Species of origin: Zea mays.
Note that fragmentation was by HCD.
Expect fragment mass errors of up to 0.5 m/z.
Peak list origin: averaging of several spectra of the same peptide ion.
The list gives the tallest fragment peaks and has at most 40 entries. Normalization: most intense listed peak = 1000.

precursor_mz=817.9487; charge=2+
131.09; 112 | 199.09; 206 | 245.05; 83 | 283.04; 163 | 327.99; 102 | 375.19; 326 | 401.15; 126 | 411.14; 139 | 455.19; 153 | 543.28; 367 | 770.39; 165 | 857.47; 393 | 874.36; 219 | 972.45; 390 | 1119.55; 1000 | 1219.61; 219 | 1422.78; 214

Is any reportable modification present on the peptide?
No modifications to list.

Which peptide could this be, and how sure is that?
{"VLGFVFDSLNPAVTR": "99%"}

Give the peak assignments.
1119.55 = y10+; 857.47 = y8+; 972.45 = y9+; 543.28 = y5+; 375.19 = y3+; 1422.78 = y13+; 770.39 = y7+